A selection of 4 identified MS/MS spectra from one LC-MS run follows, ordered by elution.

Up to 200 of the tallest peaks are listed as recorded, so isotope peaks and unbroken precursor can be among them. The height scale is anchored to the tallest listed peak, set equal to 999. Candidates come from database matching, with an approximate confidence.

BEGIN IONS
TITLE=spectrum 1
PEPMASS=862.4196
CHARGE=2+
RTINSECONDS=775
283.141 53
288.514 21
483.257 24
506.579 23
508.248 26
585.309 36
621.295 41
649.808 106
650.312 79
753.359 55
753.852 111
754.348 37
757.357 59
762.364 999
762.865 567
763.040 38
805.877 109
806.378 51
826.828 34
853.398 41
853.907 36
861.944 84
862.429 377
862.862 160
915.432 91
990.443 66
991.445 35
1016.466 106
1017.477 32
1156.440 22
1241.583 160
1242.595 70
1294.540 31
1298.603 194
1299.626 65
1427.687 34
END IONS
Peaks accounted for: 585.31 y6+ | 757.36 y8+ | 915.43 y10+ | 1016.47 y11+ | 1241.58 y14+ | 621.30 y14++ | 1298.60 y15+ | 649.81 y15++ | 762.36 y17++ | 805.88 y18++ | 483.26 b5+ | 753.36 y17-H2O++ | 753.85 y17-NH3++ | 283.14 PQG internal | 508.25 PQGPGA internal | 650.31 y15++ 13C | 754.35 y17-NH3++ 13C | 762.87 y17++ 13C | 806.38 y18++ 13C | 1017.48 y11+ 13C | 1242.60 y14+ 13C
Likeliest peptide: ISPQGPGATSAGDANAGPR
How sure: strong, 90%
Elemental formula: C70H114N24O27 | Precursor mass error: -2.2 ppm | Explained intensity: 74% | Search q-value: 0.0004 | Source protein: General secretion pathway protein D (gspD, Q1D9E0) | Residues: 36-54

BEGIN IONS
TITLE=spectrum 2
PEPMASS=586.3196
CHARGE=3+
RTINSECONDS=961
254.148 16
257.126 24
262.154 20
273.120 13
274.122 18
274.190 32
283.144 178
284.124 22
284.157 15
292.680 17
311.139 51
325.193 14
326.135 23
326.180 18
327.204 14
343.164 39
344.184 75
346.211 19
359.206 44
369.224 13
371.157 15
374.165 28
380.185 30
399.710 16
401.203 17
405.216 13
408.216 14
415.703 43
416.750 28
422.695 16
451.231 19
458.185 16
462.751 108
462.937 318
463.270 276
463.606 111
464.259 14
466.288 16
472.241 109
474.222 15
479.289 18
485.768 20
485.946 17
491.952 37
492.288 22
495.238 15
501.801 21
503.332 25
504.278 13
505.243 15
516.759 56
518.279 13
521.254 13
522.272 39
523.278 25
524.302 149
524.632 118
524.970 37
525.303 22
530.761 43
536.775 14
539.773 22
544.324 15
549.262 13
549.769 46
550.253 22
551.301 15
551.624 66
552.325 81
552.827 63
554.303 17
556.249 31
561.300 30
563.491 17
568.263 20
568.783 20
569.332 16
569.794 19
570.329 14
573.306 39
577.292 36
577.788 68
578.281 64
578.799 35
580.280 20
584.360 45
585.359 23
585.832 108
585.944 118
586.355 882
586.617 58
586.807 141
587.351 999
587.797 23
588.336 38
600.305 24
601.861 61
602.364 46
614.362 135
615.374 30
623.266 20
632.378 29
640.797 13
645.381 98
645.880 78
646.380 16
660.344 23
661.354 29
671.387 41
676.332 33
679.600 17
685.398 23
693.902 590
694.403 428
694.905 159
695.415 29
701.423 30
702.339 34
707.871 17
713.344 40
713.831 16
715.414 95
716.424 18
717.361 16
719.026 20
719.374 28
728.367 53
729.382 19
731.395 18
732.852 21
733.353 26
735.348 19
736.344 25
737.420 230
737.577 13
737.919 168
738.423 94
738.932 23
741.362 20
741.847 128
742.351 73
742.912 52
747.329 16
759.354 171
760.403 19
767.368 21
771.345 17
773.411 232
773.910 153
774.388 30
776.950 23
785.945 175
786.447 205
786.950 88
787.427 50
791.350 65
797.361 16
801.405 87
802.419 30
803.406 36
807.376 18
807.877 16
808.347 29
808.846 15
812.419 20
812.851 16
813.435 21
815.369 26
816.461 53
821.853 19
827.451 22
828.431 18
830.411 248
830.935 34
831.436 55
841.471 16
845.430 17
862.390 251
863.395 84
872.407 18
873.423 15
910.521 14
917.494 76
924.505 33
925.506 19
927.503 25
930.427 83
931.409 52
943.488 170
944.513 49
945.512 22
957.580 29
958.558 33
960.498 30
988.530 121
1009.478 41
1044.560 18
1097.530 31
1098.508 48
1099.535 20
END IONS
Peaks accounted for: 274.19 y2+ | 416.75 y7++ | 466.29 y8++ | 501.80 y9++ | 552.33 y10++ | 601.86 y11++ | 645.38 y12++ | 693.90 y13++ | 737.42 y14++ | 491.95 y14+++ | 785.95 y15++ | 524.30 y15+++ | 284.12 b3+ | 371.16 b4+ | 685.40 y13-NH3++ | 776.95 y15-H2O++ | 343.16 a4+ | 492.29 y14+++ 13C | 524.63 y15+++ 13C | 524.97 y15+++ 13C2 | 525.30 y15+++ 13C3 | 552.83 y10++ 13C | 602.36 y11++ 13C | 645.88 y12++ 13C | 646.38 y12++ 13C2 | 694.40 y13++ 13C | 694.91 y13++ 13C2 | 737.92 y14++ 13C | 738.42 y14++ 13C2 | 738.93 y14++ 13C3 | 786.45 y15++ 13C | 786.95 y15++ 13C2
Likeliest peptide: DAPSPSVTAVPRPHAVR
How sure: very strong, 99%
Elemental formula: C76H125N25O23 | Precursor mass error: -0.6 ppm | Explained intensity: 26% | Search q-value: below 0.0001 | Source protein: PCI domain-containing protein (MXAN_1622, Q1DBU9) | Residues: 43-59
Further peaks fit a co-eluting peptide: GQATDIEIQAK (2+), giving 257.13 b3+ | 346.21 y3+ | 588.34 y5+ | 701.42 y6+ | 917.49 y8+ | 988.53 y9+

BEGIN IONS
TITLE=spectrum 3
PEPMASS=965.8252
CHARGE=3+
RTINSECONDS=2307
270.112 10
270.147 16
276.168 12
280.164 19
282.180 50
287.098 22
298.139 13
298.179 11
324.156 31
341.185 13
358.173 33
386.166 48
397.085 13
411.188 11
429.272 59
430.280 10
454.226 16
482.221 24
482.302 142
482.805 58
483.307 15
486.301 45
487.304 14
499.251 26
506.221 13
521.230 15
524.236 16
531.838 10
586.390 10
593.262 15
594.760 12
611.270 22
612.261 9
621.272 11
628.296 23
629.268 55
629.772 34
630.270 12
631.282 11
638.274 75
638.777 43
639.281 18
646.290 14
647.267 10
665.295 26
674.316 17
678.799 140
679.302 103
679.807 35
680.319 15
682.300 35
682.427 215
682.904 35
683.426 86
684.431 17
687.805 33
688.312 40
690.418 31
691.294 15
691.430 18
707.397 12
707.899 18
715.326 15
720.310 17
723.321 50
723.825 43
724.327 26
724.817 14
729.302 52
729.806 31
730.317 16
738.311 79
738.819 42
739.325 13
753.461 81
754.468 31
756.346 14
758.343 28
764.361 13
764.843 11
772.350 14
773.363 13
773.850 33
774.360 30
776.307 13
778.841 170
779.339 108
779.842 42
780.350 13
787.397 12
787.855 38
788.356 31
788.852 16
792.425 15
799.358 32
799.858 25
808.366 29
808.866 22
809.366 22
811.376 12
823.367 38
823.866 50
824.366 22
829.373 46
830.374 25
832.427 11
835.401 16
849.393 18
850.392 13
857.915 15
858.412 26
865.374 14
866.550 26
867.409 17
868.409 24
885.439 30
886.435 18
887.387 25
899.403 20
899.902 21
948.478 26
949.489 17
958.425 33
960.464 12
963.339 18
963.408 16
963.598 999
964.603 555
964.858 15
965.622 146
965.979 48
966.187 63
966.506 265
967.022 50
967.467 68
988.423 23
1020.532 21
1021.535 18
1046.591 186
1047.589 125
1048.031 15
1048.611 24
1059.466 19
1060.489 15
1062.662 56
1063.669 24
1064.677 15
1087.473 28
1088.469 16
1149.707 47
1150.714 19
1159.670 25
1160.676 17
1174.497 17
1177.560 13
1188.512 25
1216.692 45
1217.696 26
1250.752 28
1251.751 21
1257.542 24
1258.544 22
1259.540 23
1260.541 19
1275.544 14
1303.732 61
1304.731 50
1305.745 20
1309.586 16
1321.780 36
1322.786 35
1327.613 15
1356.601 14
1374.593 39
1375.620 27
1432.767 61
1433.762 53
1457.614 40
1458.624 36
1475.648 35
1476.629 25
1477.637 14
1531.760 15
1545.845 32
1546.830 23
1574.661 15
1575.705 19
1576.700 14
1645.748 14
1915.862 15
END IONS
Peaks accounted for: 276.17 y2+ | 486.30 y4+ | 682.43 y6+ | 753.46 y7+ | 866.55 y8+ | 963.60 y9+ | 482.30 y9++ | 1062.66 y10+ | 531.84 y10++ | 1149.71 y11+ | 1250.75 y12+ | 1321.78 y13+ | 298.14 b3+ | 524.24 b5+ | 611.27 b6+ | 682.30 b7+ | 829.37 b8+ | 958.43 b9+ | 1087.47 b10+ | 1188.51 b11+ | 1259.54 b12+ | 1374.59 b13+ | 1475.65 b14+ | 1574.66 b15+ | 1645.75 b16+ | 506.22 b5-H2O+ | 593.26 b6-H2O+ | 811.38 b8-H2O+ | 1457.61 b14-H2O+ | 270.15 a3+ | 1059.47 a10+ | 282.18 PLA internal | 324.16 PPE internal | 411.19 PPES internal | 482.22 PPESA internal | 482.81 y9++ 13C | 483.31 y9++ 13C2 | 487.30 y4+ 13C | 683.43 y6+ 13C | 684.43 y6+ 13C2 | 754.47 y7+ 13C | 830.37 b8+ 13C | 964.60 y9+ 13C | 1063.67 y10+ 13C | 1064.68 y10+ 13C2 | 1088.47 b10+ 13C | 1150.71 y11+ 13C | 1251.75 y12+ 13C | 1260.54 b12+ 13C | 1322.79 y13+ 13C | 1458.62 b14-H2O+ 13C
Likeliest peptide: EAPPESAFEETADTVATSVPLAPVPLTR
How sure: very strong, 99%
Elemental formula: C128H203N31O45 | Precursor mass error: -0.4 ppm | Explained intensity: 42% | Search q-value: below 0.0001 | Source protein: TPR domain protein (MXAN_4627, Q1D3I0) | Residues: 231-258

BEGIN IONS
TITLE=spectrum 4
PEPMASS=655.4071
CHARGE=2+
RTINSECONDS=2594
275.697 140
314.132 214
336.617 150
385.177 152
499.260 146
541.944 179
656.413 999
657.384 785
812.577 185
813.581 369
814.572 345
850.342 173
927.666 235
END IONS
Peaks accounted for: 812.58 y8+ | 314.13 b3+ | 385.18 b4+
Likeliest peptide: TPDAIVAVLAVLK
How sure: strong, 90%
Elemental formula: C61H108N14O17 | Precursor mass error: -1.6 ppm | Explained intensity: 14% | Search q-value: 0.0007 | Source protein: Non-ribosomal peptide synthetase/polyketide synthase (MXAN_3779, Q1D5W2)

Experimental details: Organism: Myxococcus xanthus DK 1622. Recorded for this sample: strain: DK1622 background; material: cells. Protease for the digest: trypsin. Instrument and fragmentation method: Orbitrap Exploris 480, HCD.